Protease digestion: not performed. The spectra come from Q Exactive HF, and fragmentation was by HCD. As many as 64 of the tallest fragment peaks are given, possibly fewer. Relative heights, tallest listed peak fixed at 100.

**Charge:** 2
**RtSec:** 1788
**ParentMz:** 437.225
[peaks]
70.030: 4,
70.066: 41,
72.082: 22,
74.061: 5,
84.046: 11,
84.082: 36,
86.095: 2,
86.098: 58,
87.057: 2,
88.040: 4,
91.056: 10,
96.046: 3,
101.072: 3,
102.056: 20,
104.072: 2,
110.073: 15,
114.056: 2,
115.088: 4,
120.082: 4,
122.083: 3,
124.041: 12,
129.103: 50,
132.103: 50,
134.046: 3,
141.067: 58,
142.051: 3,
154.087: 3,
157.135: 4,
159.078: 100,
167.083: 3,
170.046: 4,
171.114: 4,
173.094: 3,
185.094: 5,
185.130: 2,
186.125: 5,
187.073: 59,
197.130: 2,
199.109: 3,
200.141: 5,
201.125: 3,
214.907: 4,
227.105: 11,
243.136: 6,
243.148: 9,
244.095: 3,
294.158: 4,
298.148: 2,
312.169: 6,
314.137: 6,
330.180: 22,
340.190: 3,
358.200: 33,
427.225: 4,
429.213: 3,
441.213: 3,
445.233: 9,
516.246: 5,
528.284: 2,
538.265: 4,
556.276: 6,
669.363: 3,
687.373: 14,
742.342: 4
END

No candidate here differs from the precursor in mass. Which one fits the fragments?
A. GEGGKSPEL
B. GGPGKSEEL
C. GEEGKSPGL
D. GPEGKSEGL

A: GEGGKSPEL.

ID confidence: confident
What each peak is:
70.066 immonium P
84.046 immonium E-H2O
84.082 immonium K-NH3
86.098 immonium L/I
102.056 immonium E
132.103 y1
159.078 a2
167.083 int(SP-H2O)
185.094 int(SP)
186.125 int(GK)
187.073 b2
199.109 int(PE-CO)
227.105 int(PE)
243.136 y2-H2O
243.148 int(GGK)
244.095 b3
298.148 b7-H2O^2+
314.137 int(SPE)
330.180 int(GGKS)
340.190 y3-H2O
358.200 y3
427.225 y4-H2O
429.213 b5
445.233 y4
516.246 b6
669.363 y7-H2O
687.373 y7
742.342 b8